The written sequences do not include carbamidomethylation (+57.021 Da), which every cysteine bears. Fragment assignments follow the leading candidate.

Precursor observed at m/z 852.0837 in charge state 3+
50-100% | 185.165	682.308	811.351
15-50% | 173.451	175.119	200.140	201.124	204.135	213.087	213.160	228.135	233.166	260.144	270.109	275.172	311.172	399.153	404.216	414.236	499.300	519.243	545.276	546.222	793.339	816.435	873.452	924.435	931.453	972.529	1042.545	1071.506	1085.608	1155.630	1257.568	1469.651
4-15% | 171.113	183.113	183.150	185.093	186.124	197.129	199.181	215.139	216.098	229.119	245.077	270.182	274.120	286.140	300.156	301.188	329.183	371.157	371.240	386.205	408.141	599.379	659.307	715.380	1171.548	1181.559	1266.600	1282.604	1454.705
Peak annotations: 204.135 [y2+ +GK], 275.172 [y3+ +A], 404.216 [y4+ +E], 519.243 [y5+ +D], 682.308 [y6+ +Y], 811.351 [y7+ +E], 924.435 [y8+ +I], 1071.506 [y9+ +F], 1257.568 [y11+ +GE], 1469.651 [y13+ +PD], 1171.548 [y22++], 213.160 [b2+ +LV], 270.182 [b3+ +G], 972.529 [b10+], 1085.608 [b11+ +L], 186.124 [y2-H2O+], 386.205 [y4-H2O+], 793.339 [y7-H2O+], 185.165 [a2+], 171.113 [internal-GI], 185.093 [internal-PD-CO], 213.087 [internal-PD], 216.098 [internal-GTG], 245.077 [internal-DE], 260.144 [internal-MK], 270.109 [internal-PDG], 286.140 [internal-DGL], 329.183 [internal-GTGI], 399.153 [internal-PDGE], 408.141 [internal-EYD], 414.236 [internal-KDGL], 546.222 [internal-PDGEF], 659.307 [internal-PDGEFI]
Plausible peptides: {"LVGTGIMKDGLPDGEFIEYDEAGK": 0.99}
Modifications: none; Formula: C113H176N26O39S; Intensity explained: 62%; Cleavages seen: 13 of 23; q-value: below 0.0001; Protein: MORN repeat protein (HMPREF0397_1393, D5RDV8); Location: 244-267; Residues whose order the peaks leave open: L1-V2, T4-G10, P12-D13, G14-E15, G23-K24

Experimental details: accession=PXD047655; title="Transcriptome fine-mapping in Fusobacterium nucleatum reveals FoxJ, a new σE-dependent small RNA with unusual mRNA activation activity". The biological source of the sample is Fusobacterium nucleatum subsp. nucleatum ATCC 23726. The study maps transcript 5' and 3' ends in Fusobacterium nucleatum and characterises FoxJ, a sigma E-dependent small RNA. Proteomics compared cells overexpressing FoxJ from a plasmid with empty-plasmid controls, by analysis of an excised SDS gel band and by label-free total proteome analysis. Sample details: strain: ATCC 23726; material: cells; genome: NZ_CP028109.1. Cleaved with trypsin. MS instrument: Orbitrap Fusion | fragmentation: HCD.